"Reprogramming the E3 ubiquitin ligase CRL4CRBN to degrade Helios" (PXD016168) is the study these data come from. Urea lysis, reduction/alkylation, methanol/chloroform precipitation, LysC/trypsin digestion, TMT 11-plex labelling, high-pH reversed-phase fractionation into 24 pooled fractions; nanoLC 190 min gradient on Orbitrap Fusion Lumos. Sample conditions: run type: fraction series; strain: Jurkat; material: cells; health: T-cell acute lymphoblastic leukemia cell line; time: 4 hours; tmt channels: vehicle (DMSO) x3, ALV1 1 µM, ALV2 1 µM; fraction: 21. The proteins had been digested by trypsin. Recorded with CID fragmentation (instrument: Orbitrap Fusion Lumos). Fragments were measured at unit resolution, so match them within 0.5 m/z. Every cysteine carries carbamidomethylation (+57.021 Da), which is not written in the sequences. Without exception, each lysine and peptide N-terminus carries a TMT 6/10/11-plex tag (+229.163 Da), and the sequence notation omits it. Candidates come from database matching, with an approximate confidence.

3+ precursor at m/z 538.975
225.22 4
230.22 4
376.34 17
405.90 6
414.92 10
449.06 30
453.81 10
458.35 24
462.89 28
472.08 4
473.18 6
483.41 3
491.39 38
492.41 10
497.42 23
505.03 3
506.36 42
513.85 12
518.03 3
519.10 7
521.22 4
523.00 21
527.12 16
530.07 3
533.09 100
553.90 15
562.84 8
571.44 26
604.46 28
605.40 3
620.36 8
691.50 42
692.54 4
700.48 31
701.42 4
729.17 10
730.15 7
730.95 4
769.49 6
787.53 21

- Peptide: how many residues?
  10 residues.

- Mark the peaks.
  - 533.09: prec-18^3
- 506.36: b7^2
- 691.50: y4
- 491.39: y2
- 700.48: b4
- 462.89: b6^2
- 604.46: y3
- 571.44: b3
- 458.35: y6^2
- 497.42: b7-18^2
- 523.00: y7^2
- 787.53: b5
- 376.34: y1
- 553.90: b8-18^2
- 513.85: y7-18^2
- 453.81: b6-18^2
- 492.41: y2 13C
- 414.92: y5^2
- 620.36: b9^2
- 562.84: b8^2
- 405.90: y5-18^2
- 769.49: b5-18
- 701.42: b4 13C
- 692.54: y4 13C
- 605.40: y3 13C

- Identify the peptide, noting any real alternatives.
  - ILDESHSIDK (confidence 0.99)

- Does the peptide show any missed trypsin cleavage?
  It has none.

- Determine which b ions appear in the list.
  b3, b4, b5, b6, b7, b8 and b9.

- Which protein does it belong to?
  Chromodomain-helicase-DNA-binding protein 8 (CHD8, Q9HCK8), residues 729 to 738.